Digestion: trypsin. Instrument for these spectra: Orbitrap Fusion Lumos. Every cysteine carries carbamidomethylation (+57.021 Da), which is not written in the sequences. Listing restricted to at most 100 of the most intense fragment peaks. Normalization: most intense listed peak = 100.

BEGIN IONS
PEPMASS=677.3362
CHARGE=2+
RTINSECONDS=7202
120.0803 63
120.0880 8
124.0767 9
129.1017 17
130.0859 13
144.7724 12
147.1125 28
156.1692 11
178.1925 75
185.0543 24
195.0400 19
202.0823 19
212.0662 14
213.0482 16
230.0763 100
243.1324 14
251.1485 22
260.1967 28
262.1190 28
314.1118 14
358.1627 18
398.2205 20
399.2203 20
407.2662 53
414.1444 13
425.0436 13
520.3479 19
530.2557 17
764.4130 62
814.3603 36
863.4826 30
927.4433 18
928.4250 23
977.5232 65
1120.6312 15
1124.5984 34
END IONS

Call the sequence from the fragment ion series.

Precursor at m/z 677.3362 and 2+, hence neutral mass 1352.658 Da.

y series, read from the C-terminus, beginning at water plus a proton (19.018):
y1 147.1125: +128.0947 = K
y2 260.1967: +113.0842 = L/I
y3 407.2662: +147.0695 = F
y4 520.3479: +113.0817 = L/I
y6 764.4130: +244.0651 = tentatively D + E, order unknown
y7 863.4826: +99.0696 = V
y8 977.5232: +114.0406 = N
y9 1124.5984: +147.0752 = F
Remainder from the last y ion to MH+: 229.07 = tentatively D + N, order unknown

What the steps support is {229.07}FNV{244.0651}LFLK; they leave the rest open. Any L could be I.

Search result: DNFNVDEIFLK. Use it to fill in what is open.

229.07 Da is DN, whose residues add up to 229.070.
244.0651 Da is DE, whose residues add up to 244.070.
Whole peptide: calculated 1352.661 Da, measured 1352.658.

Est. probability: 99%
Ion assignments:
120.0803,imm(F)
129.1017,y1-H2O
130.0859,y1-NH3
147.1125,y1
202.0823,a2
212.0662,b2-H2O
213.0482,b2-NH3
230.0763,b2
243.1324,internal EI
260.1967,y2
262.1190,internal NF
358.1627,internal DEI
407.2662,y3
520.3479,y4
764.4130,y6
863.4826,y7
977.5232,y8
1124.5984,y9